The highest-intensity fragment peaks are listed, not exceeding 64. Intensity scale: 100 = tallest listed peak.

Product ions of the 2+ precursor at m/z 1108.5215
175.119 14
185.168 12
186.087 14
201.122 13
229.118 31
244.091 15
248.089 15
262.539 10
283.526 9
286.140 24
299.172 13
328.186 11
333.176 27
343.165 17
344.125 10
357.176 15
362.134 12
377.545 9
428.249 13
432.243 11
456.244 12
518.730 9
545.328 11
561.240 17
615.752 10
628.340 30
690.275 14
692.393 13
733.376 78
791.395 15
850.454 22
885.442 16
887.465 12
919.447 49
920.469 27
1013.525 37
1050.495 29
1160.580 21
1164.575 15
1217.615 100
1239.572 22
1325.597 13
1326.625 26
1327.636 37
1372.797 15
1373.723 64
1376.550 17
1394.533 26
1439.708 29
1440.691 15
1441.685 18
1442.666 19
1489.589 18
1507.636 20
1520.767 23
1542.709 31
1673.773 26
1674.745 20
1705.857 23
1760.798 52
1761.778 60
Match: IGDAVSMTDYLMWPWFQR 99%
Modified residues: none
Chemical formula: C103H146N24O27S2
Calculated monoisotopic mass: 2215.0231 Da
Measured neutral mass: 2215.028 Da
Order not fixed by the main ion series: I1-D3, Y10-L11, P14-Q17
Peaks accounted for: 175.12 -> y1 | 733.38 -> y5 | 919.45 -> y6 | 1050.50 -> y7 | 1326.63 -> y9 | 1441.69 -> y10 | 1542.71 -> y11 | 1673.77 -> y12 | 1760.80 -> y13 | 286.14 -> b3 | 357.18 -> b4 | 456.24 -> b5 | 428.25 -> a5 | 244.09 -> internal GDA | 1327.64 -> y9+i
Likely interfering peptide: MTEAQEDGQSTSELIGQFGVGFYSAFLVADK, charge 3, m/z 1109.19; its peaks: 333.18 -> y3 | 362.13 -> b3 | 432.24 -> y4 | 545.33 -> y5 | 690.28 -> b6 | 692.39 -> y6 | 1013.53 -> y9 | 1217.62 -> y11 | 1394.53 -> b13 | 1520.77 -> y14 | 1705.86 -> y16

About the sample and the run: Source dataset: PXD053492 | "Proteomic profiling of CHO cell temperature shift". Material from Cricetulus griseus was analysed. The sample: strain: CHO-K1 (monoclonal antibody producing); material: cells; medium: SFM-II; treatment: 37 °C (no shift). Digested with trypsin. Instrument used: Orbitrap Eclipse. Fragmentation used: HCD.